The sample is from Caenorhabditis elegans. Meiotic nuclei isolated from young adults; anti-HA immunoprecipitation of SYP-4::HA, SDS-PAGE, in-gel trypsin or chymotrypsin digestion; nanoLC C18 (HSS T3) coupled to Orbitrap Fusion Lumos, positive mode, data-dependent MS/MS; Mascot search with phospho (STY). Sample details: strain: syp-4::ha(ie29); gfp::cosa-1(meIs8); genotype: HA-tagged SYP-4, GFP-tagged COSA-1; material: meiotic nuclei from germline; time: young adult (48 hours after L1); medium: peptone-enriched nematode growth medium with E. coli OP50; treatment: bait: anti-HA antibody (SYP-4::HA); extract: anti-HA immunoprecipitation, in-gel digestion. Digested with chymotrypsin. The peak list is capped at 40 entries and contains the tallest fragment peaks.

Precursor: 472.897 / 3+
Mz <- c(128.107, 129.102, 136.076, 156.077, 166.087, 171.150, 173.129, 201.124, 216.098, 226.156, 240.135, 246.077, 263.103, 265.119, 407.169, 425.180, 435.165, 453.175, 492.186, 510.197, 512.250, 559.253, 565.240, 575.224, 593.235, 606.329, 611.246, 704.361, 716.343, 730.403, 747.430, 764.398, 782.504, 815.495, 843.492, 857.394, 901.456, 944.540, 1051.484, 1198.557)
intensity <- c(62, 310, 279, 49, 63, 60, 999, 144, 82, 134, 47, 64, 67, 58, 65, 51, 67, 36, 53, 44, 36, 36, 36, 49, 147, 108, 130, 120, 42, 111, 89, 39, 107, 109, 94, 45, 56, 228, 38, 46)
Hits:
1) TVEGEHGTPKTNF: 90%
Modifications: none
Formula: C61H93N17O22
Theoretical neutral mass: 1415.6681 Da
Backbone bonds with an ion: 5 of 12
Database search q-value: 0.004
Protein: Chromo domain-containing protein cec-4 (cec-4, Q19972)
Neutral mass: 1415.669 Da
Stretches of unproven order: T1-V2, E3-E5, G7-T8, P9-N12
Annotation: 166.087 is y1+, 173.129 is a2+, 201.124 is b2+, 263.103 is y2-NH3+, 425.180 is internal EHGT, 453.175 is internal EGEH, 606.329 is y5+, 764.398 is y7+, 901.456 is y8+, 1198.557 is y11-H2O+